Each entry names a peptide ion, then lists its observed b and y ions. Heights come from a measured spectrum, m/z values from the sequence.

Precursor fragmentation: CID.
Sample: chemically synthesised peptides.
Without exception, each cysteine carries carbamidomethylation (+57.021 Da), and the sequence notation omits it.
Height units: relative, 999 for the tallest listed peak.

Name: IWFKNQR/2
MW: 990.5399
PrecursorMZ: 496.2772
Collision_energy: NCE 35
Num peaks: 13
175.119 10 y_1
273.161 40 y_4^2
300.171 300 b_2
303.178 30 y_2
346.696 100 y_5^2
417.220 250 y_3
439.735 559 y_6^2
447.239 50 b_3
545.315 270 y_4
689.377 10 b_5
692.384 999 y_5
817.436 10 b_6
878.463 40 y_6

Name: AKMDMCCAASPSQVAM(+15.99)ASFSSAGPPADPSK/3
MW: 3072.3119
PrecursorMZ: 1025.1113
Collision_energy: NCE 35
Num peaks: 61
331.180 100 b_3
356.187 20 y_7^2
446.207 100 b_4
463.733 20 y_10^2
484.676 10 b_8^2
507.249 20 y_11^2
517.262 20 y_5
520.195 20 b_9^2
612.237 10 b_11^2
614.314 60 y_6
624.299 30 y_13^2
655.753 10 b_12^2
659.817 20 y_14^2
711.367 979 y_7
719.783 30 b_13^2
733.335 40 y_15^2
737.278 40 b_6
768.389 999 y_8
769.317 340 b_14^2
804.836 30 b_15^2
818.388 50 y_17^2
839.426 340 y_9
878.353 130 b_16^2
882.417 40 y_18^2
897.309 100 b_7
913.872 160 b_17^2
925.933 90 y_19^2
926.458 430 y_10
957.388 270 b_18^2
968.346 190 b_8
974.459 599 y_20^2
1013.490 729 y_11
1030.922 40 b_19^2
1039.383 240 b_9
1053.494 60 y_22^2
1074.438 170 b_20^2
1089.013 50 y_23^2
1117.954 130 b_21^2
1126.415 410 b_10
1153.473 420 b_22^2
1160.558 260 y_12
1169.028 80 y_24^2
1181.983 959 b_23^2
1223.468 50 b_11
1230.510 80 b_24^2
1247.590 250 y_13
1310.500 30 b_12
1314.555 280 b_26^2
1318.627 130 y_14
1372.068 689 b_27^2
1420.594 30 b_28^2
1437.597 20 y_28^2
1438.558 60 b_13
1465.663 70 y_15
1501.645 20 y_29^2
1536.700 90 y_16
1537.627 130 b_14
1608.664 40 b_15
1635.768 20 y_17
1755.699 20 b_16
1826.736 10 b_17

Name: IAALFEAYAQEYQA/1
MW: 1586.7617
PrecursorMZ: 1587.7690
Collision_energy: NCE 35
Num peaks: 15
638.278 20 y_5
645.361 20 b_6
716.398 30 b_7
872.378 50 y_7
879.461 220 b_8
943.416 70 y_8
950.498 410 b_9
1072.458 20 y_9
1078.557 270 b_10
1207.599 999 b_11
1219.527 30 y_10
1332.611 20 y_11
1370.663 929 b_12
1403.648 20 y_12
1498.721 719 b_13

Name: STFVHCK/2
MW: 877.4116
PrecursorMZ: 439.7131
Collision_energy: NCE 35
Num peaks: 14
147.113 30 y_1
189.087 200 b_2
272.139 20 y_4^2
307.143 440 y_2
336.155 170 b_3
345.673 949 y_5^2
366.660 20 b_6^2
396.197 240 y_6^2
444.202 240 y_3
543.271 529 y_4
572.283 230 b_5
690.339 999 y_5
732.313 80 b_6
791.387 10 y_6

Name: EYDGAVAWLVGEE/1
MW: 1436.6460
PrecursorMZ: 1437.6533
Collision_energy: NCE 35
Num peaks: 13
706.304 50 b_7
732.356 220 y_6
803.393 160 y_7
892.384 430 b_8
902.462 50 y_8
973.499 30 y_9
1005.468 689 b_9
1030.520 30 y_10
1104.536 999 b_10
1145.547 40 y_11
1161.557 260 b_11
1290.600 969 b_12
1308.611 60 y_12

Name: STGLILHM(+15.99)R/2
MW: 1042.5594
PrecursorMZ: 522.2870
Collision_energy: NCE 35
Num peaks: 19
175.119 38 y_1
189.087 51 b_2
246.108 177 b_3
286.652 25 y_4^2
322.154 228 y_2
343.194 89 y_5^2
359.193 303 b_4
399.736 101 y_6^2
428.247 721 y_7^2
459.213 645 y_3
472.277 266 b_5
478.771 152 y_8^2
572.297 999 y_4
585.361 114 b_6
685.381 771 y_5
722.420 215 b_7
798.465 38 y_6
855.487 228 y_7
869.455 76 b_8

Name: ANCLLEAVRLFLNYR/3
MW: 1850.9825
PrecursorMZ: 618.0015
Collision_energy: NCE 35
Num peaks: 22
186.087 20 b_2
346.118 80 b_3
452.225 50 y_3
459.202 40 b_4
491.285 180 y_7^2
514.271 80 b_9^2
540.819 110 y_8^2
565.309 130 y_4
570.813 50 b_10^2
572.286 50 b_5
576.338 210 y_9^2
640.859 519 y_10^2
644.348 70 b_11^2
697.401 859 y_11^2
701.329 60 b_6
712.378 70 y_5
753.943 709 y_12^2
772.366 20 b_7
825.462 80 y_6
833.958 999 y_13^2
871.434 30 b_8
890.980 20 y_14^2

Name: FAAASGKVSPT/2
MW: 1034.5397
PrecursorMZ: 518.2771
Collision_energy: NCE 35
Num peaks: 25
217.118 340 y_2
219.113 360 b_2
290.150 340 b_3
304.150 110 y_3
317.171 20 b_7^2
361.187 300 b_4
366.706 20 b_8^2
373.706 30 y_8^2
403.219 90 y_4
409.224 140 y_9^2
410.222 30 b_9^2
444.743 110 y_10^2
448.219 300 b_5
458.748 310 b_10^2
505.241 50 b_6
531.314 100 y_5
588.335 719 y_6
633.336 80 b_7
675.367 999 y_7
732.404 150 b_8
746.404 450 y_8
817.441 699 y_9
819.436 689 b_9
888.479 40 y_10
916.489 40 b_10

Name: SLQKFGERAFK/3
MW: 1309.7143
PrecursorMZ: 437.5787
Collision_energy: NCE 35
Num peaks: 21
147.113 109 y_1
183.113 22 y_3^2
201.123 195 b_2
261.163 65 y_4^2
294.181 22 y_2
329.182 43 b_3
331.187 87 b_6^2
354.195 87 y_6^2
365.218 565 y_3
395.708 65 b_7^2
427.730 109 y_7^2
473.759 152 b_8^2
491.777 500 y_8^2
509.277 43 b_9^2
521.319 65 y_4
555.806 999 y_9^2
582.812 326 b_10^2
604.345 43 b_5
612.348 152 y_10^2
707.383 87 y_6
854.452 152 y_7

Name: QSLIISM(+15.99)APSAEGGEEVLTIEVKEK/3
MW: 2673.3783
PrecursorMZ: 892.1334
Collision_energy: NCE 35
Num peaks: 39
329.182 40 b_3
404.250 20 y_3
442.266 40 b_4
480.292 10 y_8^2
503.319 30 y_4
529.826 20 y_9^2
555.350 30 b_5
594.348 20 y_10^2
632.361 60 y_5
642.382 20 b_6
687.380 20 y_12^2
715.891 50 y_13^2
745.445 100 y_6
780.412 50 y_14^2
789.417 40 b_7
815.930 20 y_15^2
846.493 140 y_7
859.446 310 y_16^2
860.455 300 b_8
907.973 410 y_17^2
943.491 340 y_18^2
957.507 10 b_9
959.577 60 y_8
1017.009 210 y_19^2
1044.539 30 b_10
1058.646 30 y_9
1060.525 999 y_20^2
1115.577 80 b_11
1117.067 839 y_21^2
1173.609 220 y_22^2
1187.688 30 y_10
1200.122 30 b_23^2
1230.151 130 y_23^2
1244.619 20 b_12
1264.644 10 b_24^2
1273.667 30 y_24^2
1301.641 10 b_13
1373.752 10 y_12
1430.774 20 y_13

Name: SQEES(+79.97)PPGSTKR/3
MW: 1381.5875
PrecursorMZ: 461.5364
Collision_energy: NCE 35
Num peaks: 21
175.119 70 y_1
202.634 30 y_3^2
216.098 290 b_2
246.150 30 y_4^2
274.661 80 y_5^2
303.214 10 y_2
323.188 10 y_6^2
345.140 90 b_3
371.714 400 y_7^2
404.262 110 y_3
455.213 999 y_8^2
474.183 30 b_4
491.294 70 y_4
519.734 140 y_9^2
548.315 40 y_5
584.256 440 y_10^2
604.745 40 b_11^2
641.181 50 b_5
645.368 40 y_6
648.285 80 y_11^2
742.421 30 y_7

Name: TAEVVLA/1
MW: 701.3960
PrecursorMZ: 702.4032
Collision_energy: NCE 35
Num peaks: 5
302.207 30 y_3
401.276 150 y_4
500.271 500 b_5
530.318 10 y_5
613.356 999 b_6

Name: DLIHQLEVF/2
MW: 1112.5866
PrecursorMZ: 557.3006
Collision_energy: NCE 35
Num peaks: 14
166.086 190 y_1
229.118 30 b_2
265.155 300 y_2
342.202 20 b_3
394.197 70 y_3
425.227 80 b_7^2
474.761 859 b_8^2
479.261 30 b_4
607.320 20 b_5
720.404 160 b_6
772.399 40 y_6
849.446 729 b_7
885.483 20 y_7
948.515 999 b_8

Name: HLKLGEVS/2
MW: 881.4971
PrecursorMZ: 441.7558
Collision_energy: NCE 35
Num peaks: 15
205.118 50 y_2
251.150 210 b_2
316.684 40 y_6^2
334.161 20 y_3
339.700 90 b_6^2
379.245 30 b_3
389.235 999 b_7^2
391.182 20 y_4
492.329 20 b_4
504.266 20 y_5
549.351 30 b_5
632.361 260 y_6
678.393 120 b_6
745.445 170 y_7
777.462 30 b_7